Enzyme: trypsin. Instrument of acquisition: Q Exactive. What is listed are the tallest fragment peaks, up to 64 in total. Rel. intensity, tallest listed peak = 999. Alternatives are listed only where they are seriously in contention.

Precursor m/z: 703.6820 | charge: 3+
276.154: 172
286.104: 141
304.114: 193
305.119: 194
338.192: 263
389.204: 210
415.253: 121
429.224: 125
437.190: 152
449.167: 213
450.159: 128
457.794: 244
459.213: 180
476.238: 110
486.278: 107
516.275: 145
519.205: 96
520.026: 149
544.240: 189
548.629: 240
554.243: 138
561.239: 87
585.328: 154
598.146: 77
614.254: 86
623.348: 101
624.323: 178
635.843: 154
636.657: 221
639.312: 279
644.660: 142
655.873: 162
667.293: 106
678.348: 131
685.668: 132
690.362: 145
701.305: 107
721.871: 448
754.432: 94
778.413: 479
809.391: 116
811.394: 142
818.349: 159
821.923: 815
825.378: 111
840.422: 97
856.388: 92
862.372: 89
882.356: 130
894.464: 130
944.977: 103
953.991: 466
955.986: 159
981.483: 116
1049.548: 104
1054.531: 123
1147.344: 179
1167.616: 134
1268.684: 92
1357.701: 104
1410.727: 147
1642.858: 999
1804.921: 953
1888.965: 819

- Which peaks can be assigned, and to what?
  y15 1642.858, y17-H2O 1888.965, y15 2+ 821.923, y14 2+ 778.413, y17 2+ 953.991, y13 2+ 721.871, b4-H2O 449.167, int(LSST) 389.204, b3 304.114, y2 276.154, b3-H2O 286.104, y4 554.243, y10 1167.616, y12 2+ 678.348, y16-H2O 2+ 894.464, y9 1054.531, int(LTLS) 415.253, b6 667.293, y17-H2O 2+ 944.977, y7 840.422, y11 1268.684

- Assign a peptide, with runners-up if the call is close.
  DSTYSLSSTLTLSKADYEK (99%)

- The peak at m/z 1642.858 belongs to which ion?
  m/z 1642.858 is labelled y15, which refers to the last 15 residues (SLSSTLTLSKADYEK), charge 1+.

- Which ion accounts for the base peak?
  At m/z 1642.858 the ion is y15, which denotes the last 15 residues (SLSSTLTLSKADYEK), charge 1+.

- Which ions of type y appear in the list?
  y2, y4, y7, y9, y10, y11, y12, y13, y14, y15 and y17.

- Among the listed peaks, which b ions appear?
  b3 and b6.